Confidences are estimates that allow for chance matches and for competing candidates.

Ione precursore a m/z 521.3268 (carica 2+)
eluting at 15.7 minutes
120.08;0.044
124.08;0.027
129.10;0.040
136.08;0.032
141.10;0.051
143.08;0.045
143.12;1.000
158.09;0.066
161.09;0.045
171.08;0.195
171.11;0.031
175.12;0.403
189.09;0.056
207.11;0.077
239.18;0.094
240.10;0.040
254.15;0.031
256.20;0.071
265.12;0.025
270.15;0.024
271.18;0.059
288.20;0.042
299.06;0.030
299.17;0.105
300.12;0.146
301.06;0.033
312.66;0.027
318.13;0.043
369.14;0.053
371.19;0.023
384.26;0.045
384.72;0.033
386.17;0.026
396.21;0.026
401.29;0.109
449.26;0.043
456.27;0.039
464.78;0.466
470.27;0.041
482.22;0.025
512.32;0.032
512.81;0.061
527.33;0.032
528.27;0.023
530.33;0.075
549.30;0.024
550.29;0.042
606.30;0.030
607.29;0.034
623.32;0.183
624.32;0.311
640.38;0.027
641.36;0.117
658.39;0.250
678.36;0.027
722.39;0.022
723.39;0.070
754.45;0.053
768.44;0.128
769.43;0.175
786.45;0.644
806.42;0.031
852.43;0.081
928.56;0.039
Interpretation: LK[Methyl]QQELLR - good
Chemical formula: C46H84N14O13
Backbone bonds with an ion: 7 of 7
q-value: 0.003
Protein: Transcriptional coactivator YAP1 (YAP1, P46937)
Position in protein: 320-327
Neutral mass: 1040.639 Da
Annotated peaks: 786.45 [y_6], 464.78 [y_7^2], 175.12 [y_1], 658.39 [y_5], 769.43 [y_6-NH3], 768.44 [y_6-H2O], 641.36 [b_5], 401.29 [y_3], 239.18 [b_2-NH3], 530.33 [y_4], 256.20 [b_2], 158.09 [y_1-NH3], 512.81 [p-NH3^2], 271.18 [y_2-NH3], 754.45 [b_6], 384.26 [b_3], 288.20 [y_2], 456.27 [y_7-NH3^2], 928.56 [y_7], 384.72 [y_6-H2O^2], 512.32 [b_4], 640.38 [y_5-H2O], 386.17 [int. QQE], 371.19 [int. QEL]

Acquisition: Species of origin: Homo sapiens. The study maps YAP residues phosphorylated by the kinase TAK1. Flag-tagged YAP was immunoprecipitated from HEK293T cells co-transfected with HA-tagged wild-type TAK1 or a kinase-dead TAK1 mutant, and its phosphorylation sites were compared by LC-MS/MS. Sample details: strain: HEK293T; material: cells; genotype: Flag-YAP with HA-TAK1 kinase-dead overexpression; extract: anti-Flag immunoprecipitate (YAP). For digestion, trypsin was used. These are HCD spectra acquired on LTQ Orbitrap Elite.